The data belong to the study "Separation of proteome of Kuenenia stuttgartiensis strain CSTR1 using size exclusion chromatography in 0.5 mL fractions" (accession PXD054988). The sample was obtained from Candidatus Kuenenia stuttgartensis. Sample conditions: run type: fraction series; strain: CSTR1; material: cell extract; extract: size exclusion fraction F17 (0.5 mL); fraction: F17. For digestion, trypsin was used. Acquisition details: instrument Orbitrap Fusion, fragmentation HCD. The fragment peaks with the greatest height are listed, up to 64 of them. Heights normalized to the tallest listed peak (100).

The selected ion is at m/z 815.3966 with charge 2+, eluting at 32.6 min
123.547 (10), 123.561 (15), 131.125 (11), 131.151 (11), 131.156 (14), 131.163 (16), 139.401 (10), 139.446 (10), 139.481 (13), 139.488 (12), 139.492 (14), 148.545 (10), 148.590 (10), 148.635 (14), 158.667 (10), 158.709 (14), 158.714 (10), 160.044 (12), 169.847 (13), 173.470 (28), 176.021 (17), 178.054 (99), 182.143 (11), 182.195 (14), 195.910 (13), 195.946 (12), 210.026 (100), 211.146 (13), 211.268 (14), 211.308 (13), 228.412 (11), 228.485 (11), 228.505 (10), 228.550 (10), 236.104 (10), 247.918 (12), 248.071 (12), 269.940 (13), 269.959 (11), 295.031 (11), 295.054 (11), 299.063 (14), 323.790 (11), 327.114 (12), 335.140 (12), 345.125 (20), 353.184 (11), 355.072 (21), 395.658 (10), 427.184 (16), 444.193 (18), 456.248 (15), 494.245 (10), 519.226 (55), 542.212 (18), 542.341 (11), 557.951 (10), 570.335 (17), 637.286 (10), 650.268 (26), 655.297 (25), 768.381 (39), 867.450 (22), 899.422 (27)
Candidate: VIPVDDDLIMPSC[Carbamidomethyl]VG (favoured, 80%)
Explained peaks:
mz,ion
335.140,y3+
519.226,y5+
650.268,y6+
867.450,b8+